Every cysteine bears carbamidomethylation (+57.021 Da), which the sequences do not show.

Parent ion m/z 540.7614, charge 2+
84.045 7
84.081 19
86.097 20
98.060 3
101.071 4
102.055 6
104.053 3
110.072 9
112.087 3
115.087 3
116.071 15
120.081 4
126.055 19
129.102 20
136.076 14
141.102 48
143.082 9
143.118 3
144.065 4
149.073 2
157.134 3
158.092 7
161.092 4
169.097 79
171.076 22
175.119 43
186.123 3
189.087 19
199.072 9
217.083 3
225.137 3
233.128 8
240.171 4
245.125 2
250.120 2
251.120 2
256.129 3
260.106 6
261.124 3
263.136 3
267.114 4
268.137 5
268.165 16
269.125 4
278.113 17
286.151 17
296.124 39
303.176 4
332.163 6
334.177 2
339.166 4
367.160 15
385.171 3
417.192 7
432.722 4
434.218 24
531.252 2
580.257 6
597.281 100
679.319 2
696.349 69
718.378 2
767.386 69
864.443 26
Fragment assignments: 175.119 y1 | 303.176 y2 | 434.218 y3 | 597.281 y4 | 696.349 y5 | 767.386 y6 | 864.443 y7 | 432.722 y7 2+ | 217.083 b2 | 385.171 b4 | 158.092 y1-NH3 | 286.151 y2-NH3 | 417.192 y3-NH3 | 580.257 y4-NH3 | 679.319 y5-NH3 | 199.072 b2-H2O | 296.124 b3-H2O | 367.160 b4-H2O | 102.055 a1 | 189.087 a2 | 141.102 PA-CO internal | 169.097 PA internal | 256.129 SPA internal | 260.106 MQ internal | 268.165 PAV internal | 334.177 AVY internal | 84.045 imm E-H2O | 101.071 imm Q | 104.053 imm M | 112.087 imm R-NH3 | 136.076 imm Y
Candidate: ESPAVYMQR
Confidence: high, 99%
Could also be: n/a
Chemical formula: C46H73N13O15S
Theoretical neutral mass: 1079.5070 Da
Precursor mass error: +1.2 ppm
Explained intensity: 74%
From protein: Phospholipid transport system substrate-binding protein (SAMN04488557_4060, A0A1I7NWJ2)
Observed mass: 1079.508 Da
Specificity: one end was not made by the enzyme
Order not shown by the fragments: E1-S2

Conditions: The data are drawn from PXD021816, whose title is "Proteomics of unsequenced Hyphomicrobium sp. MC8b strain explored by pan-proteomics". This one is from Hyphomicrobium sp. MC8b. Sample conditions: strain: MC8b; material: cells; medium: mineral minimal medium; time: exponential phase; genome: PRJEB40967. Digestion was done with trypsin. Recorded on Q Exactive HF.